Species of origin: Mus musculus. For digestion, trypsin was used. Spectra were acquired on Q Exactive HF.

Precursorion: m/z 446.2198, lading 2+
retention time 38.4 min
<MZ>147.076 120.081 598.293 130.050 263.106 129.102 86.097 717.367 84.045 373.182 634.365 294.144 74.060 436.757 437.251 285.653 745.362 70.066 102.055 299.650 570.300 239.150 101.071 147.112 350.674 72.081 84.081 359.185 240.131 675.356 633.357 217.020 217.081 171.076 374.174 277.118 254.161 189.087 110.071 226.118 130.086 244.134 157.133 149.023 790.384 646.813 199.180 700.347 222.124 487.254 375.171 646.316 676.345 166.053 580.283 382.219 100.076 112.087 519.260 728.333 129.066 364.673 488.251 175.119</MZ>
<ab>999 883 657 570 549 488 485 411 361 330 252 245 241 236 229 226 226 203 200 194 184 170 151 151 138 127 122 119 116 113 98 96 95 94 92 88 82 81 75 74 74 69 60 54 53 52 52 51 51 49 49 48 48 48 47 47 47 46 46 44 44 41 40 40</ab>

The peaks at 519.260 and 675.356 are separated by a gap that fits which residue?
Subtraction gives 156.096, which matches the residue mass of arginine (R) (156.101).

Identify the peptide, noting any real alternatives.
1. TDRPQFQ 99%

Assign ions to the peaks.
m/z 147.08: y1
m/z 294.14: y2
m/z 519.26: y4
m/z 675.36: y5
m/z 790.38: y6
m/z 217.08: b2
m/z 373.18: b3
m/z 598.29: b5
m/z 299.65: b5^2
m/z 745.36: b6
m/z 129.07: y1-H2O
m/z 130.05: y1-NH3
m/z 277.12: y2-NH3
m/z 580.28: b5-H2O
m/z 728.33: b6-NH3
m/z 364.67: b6-NH3^2
m/z 74.06: a1
m/z 189.09: a2
m/z 570.30: a5
m/z 717.37: a6
m/z 226.12: int. PQ
m/z 254.16: int. RP
m/z 382.22: int. RPQ
m/z 70.07: immonium P
m/z 84.05: immonium Q-NH3
m/z 101.07: immonium Q
m/z 112.09: immonium R-NH3
m/z 120.08: immonium F

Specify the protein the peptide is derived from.
Heterogeneous nuclear ribonucleoprotein U-like protein 1 (Hnrnpul1, Q8VDM6), residues 164 to 170.

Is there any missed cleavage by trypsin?
The peptide contains none.

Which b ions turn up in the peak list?
b2, b3, b5 and b6.